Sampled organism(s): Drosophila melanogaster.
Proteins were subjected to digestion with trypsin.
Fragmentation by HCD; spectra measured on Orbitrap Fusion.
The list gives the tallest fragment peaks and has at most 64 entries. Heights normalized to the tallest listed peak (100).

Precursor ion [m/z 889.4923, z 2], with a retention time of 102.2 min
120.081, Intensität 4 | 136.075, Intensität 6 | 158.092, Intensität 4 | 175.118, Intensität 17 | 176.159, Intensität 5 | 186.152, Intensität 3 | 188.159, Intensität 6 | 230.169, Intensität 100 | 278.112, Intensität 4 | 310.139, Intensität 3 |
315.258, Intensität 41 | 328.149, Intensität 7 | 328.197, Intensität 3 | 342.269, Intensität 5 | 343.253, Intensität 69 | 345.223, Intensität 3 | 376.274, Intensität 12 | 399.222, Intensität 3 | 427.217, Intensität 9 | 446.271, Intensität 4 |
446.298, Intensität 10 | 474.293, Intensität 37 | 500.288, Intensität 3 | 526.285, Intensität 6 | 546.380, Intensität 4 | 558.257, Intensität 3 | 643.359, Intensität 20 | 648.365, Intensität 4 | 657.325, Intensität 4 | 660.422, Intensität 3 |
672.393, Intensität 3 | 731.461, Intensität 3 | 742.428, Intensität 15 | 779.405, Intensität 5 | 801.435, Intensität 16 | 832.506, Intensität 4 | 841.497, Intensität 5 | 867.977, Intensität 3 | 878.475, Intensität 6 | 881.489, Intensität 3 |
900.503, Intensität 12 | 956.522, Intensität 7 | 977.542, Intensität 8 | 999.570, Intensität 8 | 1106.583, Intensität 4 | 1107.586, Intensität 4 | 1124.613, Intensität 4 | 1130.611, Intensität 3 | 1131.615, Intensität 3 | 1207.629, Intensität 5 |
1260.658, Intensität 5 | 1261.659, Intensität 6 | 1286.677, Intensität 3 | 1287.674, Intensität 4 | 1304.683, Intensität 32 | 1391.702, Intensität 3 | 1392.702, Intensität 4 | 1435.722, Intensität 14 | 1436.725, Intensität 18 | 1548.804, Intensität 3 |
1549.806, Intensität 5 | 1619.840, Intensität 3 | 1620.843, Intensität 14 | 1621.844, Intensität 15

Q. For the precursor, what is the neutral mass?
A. Take the m/z, subtract 1.00728, multiply what remains by 2, and you get 1776.970 Da.

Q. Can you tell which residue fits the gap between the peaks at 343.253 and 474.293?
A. The separation is 131.040, consistent with methionine (M) at residue mass 131.040.

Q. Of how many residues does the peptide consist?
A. 14 residues in total.

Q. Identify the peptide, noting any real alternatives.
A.
#1 [TMT6plex]-IMPTEVVMTTTGIR	almost certain

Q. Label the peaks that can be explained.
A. 230.17 is cleaved tag, 343.25 is b_1, 315.26 is a_1, 474.29 is b_2, 1304.68 is y_12, 1436.73 is y_13 isotope, 175.12 is y_1, 801.44 is b_5, 1435.72 is y_13, 900.50 is b_6, 446.30 is a_2, 427.22 is internal-PTEV, 977.54 is y_9, 999.57 is b_7, 328.15 is internal-PTE, 526.29 is internal-PTEVV, 878.48 is y_8, 779.41 is y_7, 1207.63 is y_11, 657.33 is internal-PTEVVM, 1107.59 is y_10 isotope, 1106.58 is y_10, 446.27 is y_4, 1287.67 is y_12-H2O isotope, 648.37 is y_6, 158.09 is y_1-NH3, 1131.62 is b_8 isotope, 672.39 is b_4, 310.14 is internal-PTE-H2O, 345.22 is y_3, 328.20 is y_3-NH3, 1130.61 is b_8, 1286.68 is y_12-H2O

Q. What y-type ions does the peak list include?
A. y1, y3, y4, y6, y7, y8, y9, y10, y11, y12 and y13.

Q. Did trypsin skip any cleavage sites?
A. No, none.